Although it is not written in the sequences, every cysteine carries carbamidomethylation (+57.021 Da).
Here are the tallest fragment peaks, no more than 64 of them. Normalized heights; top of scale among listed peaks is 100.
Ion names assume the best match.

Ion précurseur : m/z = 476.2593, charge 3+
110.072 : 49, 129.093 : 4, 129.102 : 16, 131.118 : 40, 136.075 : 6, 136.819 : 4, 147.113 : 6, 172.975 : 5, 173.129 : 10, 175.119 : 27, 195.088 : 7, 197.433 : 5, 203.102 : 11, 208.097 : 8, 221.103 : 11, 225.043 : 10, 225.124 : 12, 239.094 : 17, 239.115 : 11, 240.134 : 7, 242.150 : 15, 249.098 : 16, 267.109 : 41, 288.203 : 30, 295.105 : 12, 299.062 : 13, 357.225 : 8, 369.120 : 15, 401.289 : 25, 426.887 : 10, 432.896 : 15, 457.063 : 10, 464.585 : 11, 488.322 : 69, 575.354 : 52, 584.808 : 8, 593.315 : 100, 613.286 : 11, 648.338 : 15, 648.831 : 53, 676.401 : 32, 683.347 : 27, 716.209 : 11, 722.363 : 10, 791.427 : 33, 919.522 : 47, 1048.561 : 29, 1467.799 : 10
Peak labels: 593.315 y10++; 488.322 y4; 648.831 y11-NH3++; 575.354 y5; 110.072 imm H; 919.522 y8; 267.109 HE internal; 791.427 y7; 676.401 y6; 288.203 y2; 1048.561 y9; 175.119 y1; 401.289 y3; 249.098 HE-H2O internal; 648.338 y11-H2O++; 242.150 b2; 225.124 b2-NH3; 239.115 HE-CO internal; 584.808 y10-NH3++
Sequence: LQHEKDTSSLLR
P(correct): 0.99
Lower-ranked matches: -
Mods: none
Share of listed intensity explained: 67%
Backbone bonds with an ion: 10 of 11
Organism: Homo sapiens
Measured neutral mass: 1425.756 Da

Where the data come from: The sample under study is from Homo sapiens. Fragmentation used: HCD.